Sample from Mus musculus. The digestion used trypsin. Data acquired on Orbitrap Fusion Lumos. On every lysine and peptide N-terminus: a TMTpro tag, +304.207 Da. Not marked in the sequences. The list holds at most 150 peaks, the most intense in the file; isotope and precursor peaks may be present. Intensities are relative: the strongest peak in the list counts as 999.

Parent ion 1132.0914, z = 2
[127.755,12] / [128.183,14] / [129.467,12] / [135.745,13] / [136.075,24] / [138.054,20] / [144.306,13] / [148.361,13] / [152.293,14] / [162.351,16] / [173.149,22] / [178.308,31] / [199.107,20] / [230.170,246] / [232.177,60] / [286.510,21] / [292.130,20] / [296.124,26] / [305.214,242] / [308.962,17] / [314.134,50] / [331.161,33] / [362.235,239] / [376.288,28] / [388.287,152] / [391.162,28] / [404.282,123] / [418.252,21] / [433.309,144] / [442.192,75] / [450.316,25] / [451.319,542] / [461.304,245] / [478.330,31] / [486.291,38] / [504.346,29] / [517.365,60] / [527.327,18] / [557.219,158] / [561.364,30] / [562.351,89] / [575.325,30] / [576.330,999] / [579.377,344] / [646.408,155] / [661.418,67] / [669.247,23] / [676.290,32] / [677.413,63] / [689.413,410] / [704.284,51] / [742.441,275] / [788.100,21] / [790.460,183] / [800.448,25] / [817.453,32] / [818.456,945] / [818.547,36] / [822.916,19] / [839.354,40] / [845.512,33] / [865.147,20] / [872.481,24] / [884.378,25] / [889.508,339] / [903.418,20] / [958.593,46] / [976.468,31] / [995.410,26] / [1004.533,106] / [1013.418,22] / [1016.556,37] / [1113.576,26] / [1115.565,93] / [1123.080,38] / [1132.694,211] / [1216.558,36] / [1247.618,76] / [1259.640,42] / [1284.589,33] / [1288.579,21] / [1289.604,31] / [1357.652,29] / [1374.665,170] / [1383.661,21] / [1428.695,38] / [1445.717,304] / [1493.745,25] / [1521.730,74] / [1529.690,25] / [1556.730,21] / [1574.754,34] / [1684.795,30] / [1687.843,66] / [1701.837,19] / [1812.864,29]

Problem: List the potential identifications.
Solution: GVDLEPTDQDFYQK
Reliability: firm
Lower-ranked matches: none found

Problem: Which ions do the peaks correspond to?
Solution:
mz,ion
451.319,y1
579.377,y2
742.441,y3
889.508,y4
1004.533,y5
1247.618,y7
1445.717,y9
1574.754,y10
1687.843,y11
362.235,b1
461.304,b2
576.330,b3
689.413,b4
818.456,b5
1016.556,b7
1259.640,b9
1374.665,b10
1521.730,b11
1684.795,b12
1812.864,b13
561.364,y2-H2O
562.351,y2-NH3
872.481,y4-NH3
1115.565,y6-NH3
1428.695,y9-NH3
800.448,b5-H2O
1113.576,b8-H2O
1357.652,b10-NH3
433.309,a2
661.418,a4
790.460,a5
1493.745,a11
1123.080,precursor-H2O 2+
199.107,internal-PT
292.130,internal-YQ
296.124,internal-PTD-H2O
314.134,internal-PTD
391.162,internal-QDF
442.192,internal-PTDQ
557.219,internal-PTDQD
704.284,internal-PTDQDF
136.075,imm. Y
305.214,intact tag

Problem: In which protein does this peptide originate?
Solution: G protein-coupled receptor kinase 6 (Grk6, O70293), residues 488 to 501.

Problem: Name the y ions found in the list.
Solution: y1, y2, y3, y4, y5, y7, y9, y10 and y11.

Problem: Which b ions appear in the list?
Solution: b1, b2, b3, b4, b5, b7, b9, b10, b11, b12 and b13.